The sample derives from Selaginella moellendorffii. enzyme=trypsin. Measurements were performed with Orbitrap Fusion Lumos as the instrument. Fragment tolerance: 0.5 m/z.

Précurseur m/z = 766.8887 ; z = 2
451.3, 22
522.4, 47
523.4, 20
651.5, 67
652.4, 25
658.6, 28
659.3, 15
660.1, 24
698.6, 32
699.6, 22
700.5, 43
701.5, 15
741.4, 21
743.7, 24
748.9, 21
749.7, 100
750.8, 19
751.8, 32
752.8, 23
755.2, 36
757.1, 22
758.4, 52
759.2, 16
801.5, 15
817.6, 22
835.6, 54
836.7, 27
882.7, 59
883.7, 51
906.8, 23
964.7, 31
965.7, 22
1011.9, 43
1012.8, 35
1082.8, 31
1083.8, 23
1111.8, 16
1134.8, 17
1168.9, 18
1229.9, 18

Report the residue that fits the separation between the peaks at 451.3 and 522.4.
Difference 71.1, in line with alanine (A) (residue mass 71.0).

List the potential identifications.
DVLADLAALEAM(ox)ER - 0.98

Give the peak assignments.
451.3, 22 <y3>
522.4, 47 <y4>
523.4, 20 <y4 isotope>
651.5, 67 <y5>
652.4, 25 <y5 isotope>
658.6, 28 <n/a>
659.3, 15 <n/a>
660.1, 24 <y12^2>
698.6, 32 <b7>
699.6, 22 <n/a>
700.5, 43 <n/a>
701.5, 15 <n/a>
741.4, 21 <n/a>
743.7, 24 <n/a>
748.9, 21 <n/a>
749.7, 100 <n/a>
750.8, 19 <n/a>
751.8, 32 <n/a>
752.8, 23 <n/a>
755.2, 36 <n/a>
757.1, 22 <n/a>
758.4, 52 <parent-18^2>
759.2, 16 <n/a>
801.5, 15 <n/a>
817.6, 22 <y7-18>
835.6, 54 <y7>
836.7, 27 <y7 isotope>
882.7, 59 <b9>
883.7, 51 <n/a>
906.8, 23 <n/a>
964.7, 31 <n/a>
965.7, 22 <n/a>
1011.9, 43 <n/a>
1012.8, 35 <n/a>
1082.8, 31 <b11>
1083.8, 23 <b11 isotope>
1111.8, 16 <n/a>
1134.8, 17 <y10>
1168.9, 18 <n/a>
1229.9, 18 <b12>

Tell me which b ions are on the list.
b7, b9, b11 and b12.

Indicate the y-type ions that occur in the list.
y3, y4, y5, y7, y10 and y12.

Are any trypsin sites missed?
No.